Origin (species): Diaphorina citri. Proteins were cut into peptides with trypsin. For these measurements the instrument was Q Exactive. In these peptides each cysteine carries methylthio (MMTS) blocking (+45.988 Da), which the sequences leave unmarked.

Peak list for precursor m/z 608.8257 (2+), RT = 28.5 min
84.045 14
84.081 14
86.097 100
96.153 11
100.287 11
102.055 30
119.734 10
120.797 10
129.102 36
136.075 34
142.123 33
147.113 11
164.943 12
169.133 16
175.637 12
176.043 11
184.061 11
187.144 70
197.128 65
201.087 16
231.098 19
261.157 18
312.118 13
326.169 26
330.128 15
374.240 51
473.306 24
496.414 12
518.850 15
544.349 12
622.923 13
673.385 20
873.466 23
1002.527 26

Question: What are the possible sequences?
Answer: LTEAEEAVLNK - 99%

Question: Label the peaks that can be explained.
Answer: 147.113 -> y1 +K | 261.157 -> y2 +N | 374.240 -> y3 +L | 473.306 -> y4 +V | 544.349 -> y5 +A | 673.385 -> y6 +E | 873.466 -> y8 +AE | 1002.527 -> y9 +E | 129.102 -> y1-18 | 197.128 -> b2-18 | 326.169 -> b3-18 | 187.144 -> a2 | 201.087 -> int(EA) | 231.098 -> int(TE) | 312.118 -> int(EAE-18) | 330.128 -> int(EAE) | 84.045 -> imm E-18 | 84.081 -> imm K-17 | 86.097 -> imm L/I | 102.055 -> imm E

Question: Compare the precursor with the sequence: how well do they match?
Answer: +1.8 ppm, based on a calculated m/z of 608.8246.

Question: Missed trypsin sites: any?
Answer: None were missed.

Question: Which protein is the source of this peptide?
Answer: 40S ribosomal protein S8-like (LOC103510507, A0A3Q0IVQ7), residues 92 to 102.

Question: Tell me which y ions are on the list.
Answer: y1, y2, y3, y4, y5, y6, y8 and y9.